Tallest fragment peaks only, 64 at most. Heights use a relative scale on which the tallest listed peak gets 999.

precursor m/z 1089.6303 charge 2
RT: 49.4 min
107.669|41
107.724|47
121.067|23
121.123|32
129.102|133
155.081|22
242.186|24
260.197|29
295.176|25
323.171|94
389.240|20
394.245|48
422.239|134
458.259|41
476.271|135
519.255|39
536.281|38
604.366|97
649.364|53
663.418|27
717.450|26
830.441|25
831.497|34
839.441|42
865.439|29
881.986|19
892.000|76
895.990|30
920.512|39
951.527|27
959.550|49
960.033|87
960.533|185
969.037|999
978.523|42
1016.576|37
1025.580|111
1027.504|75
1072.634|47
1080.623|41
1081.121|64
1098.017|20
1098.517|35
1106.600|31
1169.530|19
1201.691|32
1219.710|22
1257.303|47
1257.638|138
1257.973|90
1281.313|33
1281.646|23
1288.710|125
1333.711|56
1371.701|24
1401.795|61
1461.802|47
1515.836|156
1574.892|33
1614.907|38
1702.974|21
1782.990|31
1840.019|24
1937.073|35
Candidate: KLPGPAVNLSEIQNIKSELK [0.99]
PTMs: none; Elemental formula: C97H168N26O30; Theoretical neutral mass: 2177.2420 Da; Intensity explained: 74%; Bond coverage: 17 of 19; Neutral mass: 2177.246 Da
Assignments: 129.102 y1-H2O, 155.081 internal PG, 242.186 b2, 260.197 y2, 323.171 internal PGPA, 389.240 y3, 422.239 internal PGPAV, 458.259 y4-H2O, 476.271 y4, 536.281 internal PGPAVN, 604.366 y5, 663.418 b7, 717.450 y6, 831.497 y7, 892.000 y16++, 920.512 y17++, 951.527 b18-NH3++, 959.550 y8, 960.033 b18++, 960.533 b18++ iso1, 969.037 y18++, 1016.576 b19++, 1025.580 y19++, 1072.634 y9, 1080.623 precursor-H2O++, 1081.121 precursor-NH3++, 1219.710 b12, 1288.710 y11, 1401.795 y12, 1461.802 b14, 1515.836 y13, 1574.892 b15, 1614.907 y14, 1702.974 b16, 1782.990 y16, 1840.019 y17, 1937.073 y18

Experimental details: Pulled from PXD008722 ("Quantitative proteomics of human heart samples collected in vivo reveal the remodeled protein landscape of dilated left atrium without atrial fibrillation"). Taxon: Homo sapiens. Experimental condition: material: right atrium biopsy; clinical group: mitral valve regurgitation; fraction: 5. Proteins were digested with trypsin. Mass spectrometer: Q Exactive. Fragmentation method: HCD.